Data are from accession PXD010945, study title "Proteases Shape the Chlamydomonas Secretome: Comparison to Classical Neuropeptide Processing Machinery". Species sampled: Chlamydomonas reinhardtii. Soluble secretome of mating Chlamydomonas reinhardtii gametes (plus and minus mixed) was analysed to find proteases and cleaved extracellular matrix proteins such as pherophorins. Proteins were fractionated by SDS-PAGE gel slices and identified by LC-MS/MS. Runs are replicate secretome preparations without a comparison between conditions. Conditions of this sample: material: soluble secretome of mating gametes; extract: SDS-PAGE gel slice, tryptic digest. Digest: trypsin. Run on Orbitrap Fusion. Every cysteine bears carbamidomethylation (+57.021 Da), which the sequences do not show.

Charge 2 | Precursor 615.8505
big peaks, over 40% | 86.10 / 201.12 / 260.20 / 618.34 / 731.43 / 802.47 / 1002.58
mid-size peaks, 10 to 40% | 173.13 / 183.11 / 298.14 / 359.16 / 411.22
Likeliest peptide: EVSLALTAADLK
Confidence in the match: strong
Chemical formula: C54H95N13O19; Calculated mass: 1229.6867 Da; Explained intensity: 92%; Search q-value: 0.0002; Protein: Uncharacterized protein (CHLRE_10g463350v5, A8I1E4); Residues: 58-69; Species: Chlamydomonas reinhardtii; Order not fixed by the main ion series: E1-V2, S3-L4, T7-D10, L11-K12
Peak annotations: 86.10 is immonium L/I | 201.12 is a2+ | 260.20 is y2+ | 298.14 is b3-H2O+ | 359.16 is int. TAAD | 411.22 is b4-H2O+ | 618.34 is y6+ | 731.43 is y7+ | 802.47 is y8+ | 1002.58 is y10+